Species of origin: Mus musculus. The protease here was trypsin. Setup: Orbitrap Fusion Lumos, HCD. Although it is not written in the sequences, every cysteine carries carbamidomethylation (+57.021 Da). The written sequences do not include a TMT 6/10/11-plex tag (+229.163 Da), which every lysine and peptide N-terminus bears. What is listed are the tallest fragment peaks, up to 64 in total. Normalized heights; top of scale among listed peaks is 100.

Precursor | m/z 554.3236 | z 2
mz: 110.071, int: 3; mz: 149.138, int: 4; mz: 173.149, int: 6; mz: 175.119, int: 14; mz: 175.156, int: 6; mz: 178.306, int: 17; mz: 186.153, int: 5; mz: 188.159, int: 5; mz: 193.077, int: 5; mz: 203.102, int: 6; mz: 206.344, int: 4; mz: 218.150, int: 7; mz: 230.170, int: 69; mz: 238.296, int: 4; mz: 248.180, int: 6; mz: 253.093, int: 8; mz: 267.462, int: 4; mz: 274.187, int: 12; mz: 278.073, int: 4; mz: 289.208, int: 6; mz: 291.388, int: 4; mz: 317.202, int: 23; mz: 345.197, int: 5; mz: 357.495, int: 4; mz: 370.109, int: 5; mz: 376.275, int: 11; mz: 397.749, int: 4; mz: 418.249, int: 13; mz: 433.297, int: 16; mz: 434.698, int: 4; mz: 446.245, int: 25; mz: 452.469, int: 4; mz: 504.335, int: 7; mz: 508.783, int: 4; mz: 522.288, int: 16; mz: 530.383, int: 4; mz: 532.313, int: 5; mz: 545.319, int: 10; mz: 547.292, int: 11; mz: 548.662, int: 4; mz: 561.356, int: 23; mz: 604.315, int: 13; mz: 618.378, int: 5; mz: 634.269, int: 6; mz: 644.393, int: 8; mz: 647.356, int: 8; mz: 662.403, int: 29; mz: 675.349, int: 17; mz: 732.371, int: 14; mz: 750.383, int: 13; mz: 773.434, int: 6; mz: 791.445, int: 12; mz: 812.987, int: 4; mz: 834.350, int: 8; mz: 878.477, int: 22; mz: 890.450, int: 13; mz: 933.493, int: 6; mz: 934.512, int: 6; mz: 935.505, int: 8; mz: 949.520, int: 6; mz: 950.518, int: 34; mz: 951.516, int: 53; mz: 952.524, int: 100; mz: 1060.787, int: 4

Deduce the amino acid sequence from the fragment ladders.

Precursor (2+) at m/z 554.3236: neutral mass 1106.633 Da.

Series: y; read from: C-terminus; start: water plus a proton (19.018):
y1 376.275: +357.257 = K(+229.16)
y2 433.297: +57.022 = G
y3 504.335: +71.038 = A
y4 561.356: +57.021 = G
y5 662.403: +101.047 = T
y6 791.445: +129.042 = E
Step from the final y ion to the whole peptide (MH+): 316.19 = S with the terminal +229.16

b ladder, read from the N-terminal end, beginning with a proton (1.007):
b1 317.202: +316.195 = S with the terminal +229.16
b2 446.245: +129.043 = E
b3 547.292: +101.047 = T
b4 604.315: +57.023 = G
b5 675.349: +71.034 = A
b6 732.371: +57.022 = G
From the end of the b ladder to the whole peptide (MH+, less water): 357.26 = K(+229.16)

SETGAGK, calculated mass 1106.634 Da, is the peptide that was matched.

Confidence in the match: 99%
Annotated peaks:
cleaved tag 230.170
a1 289.208
b1 317.202
y1 376.275
a2 418.249
y2 433.297
b2 446.245
y3 504.335
parent-H2O²⁺ 545.319
b3 547.292
y4 561.356
b4 604.315
y5-H2O 644.393
a5 647.356
y5 662.403
b5 675.349
b6 732.371
y6-H2O 773.434
y6 791.445